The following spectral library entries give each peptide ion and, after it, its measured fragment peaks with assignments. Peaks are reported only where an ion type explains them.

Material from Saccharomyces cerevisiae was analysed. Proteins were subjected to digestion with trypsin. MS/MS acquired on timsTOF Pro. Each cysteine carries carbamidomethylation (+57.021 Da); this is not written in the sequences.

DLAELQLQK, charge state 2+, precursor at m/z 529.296
829.473  100 "y7"
758.442  80 "y6"
740.431  18 "y6-H2O"
629.402  45 "y5"
516.310  49 "y4"
388.255  35 "y3"
229.118  17 "b2"
201.121  14 "a2"
Confidence: 99%

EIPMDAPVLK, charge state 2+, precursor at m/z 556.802
983.555  17 "y9"
870.473  100 "y8"
773.420  22 "y7"
642.379  27 "y6"
611.284  4 "internal PMDAPV"
527.354  14 "y5"
456.314  14 "y4"
415.163  7 "internal PMDA"
344.127  12 "internal PMD"
260.194  4 "y2"
Confidence: 99%

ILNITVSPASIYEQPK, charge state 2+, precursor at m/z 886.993
1546.814  13 "y14"
1218.627  12 "y11"
1119.566  46 "y10"
1032.533  47 "y9"
777.413  7 "y6"
764.900  6 "y14-H2O++"
741.447  40 "b7"
654.416  16 "b6"
636.402  100 "b6-H2O"
626.418  6 "a6"
555.346  35 "b5"
537.338  35 "b5-H2O"
454.301  63 "b4"
442.264  5 "internal LNIT"
426.305  41 "a4"
372.223  11 "y3"
341.218  63 "b3"
329.179  10 "internal NIT"
244.162  5 "y2"
Confidence: 99%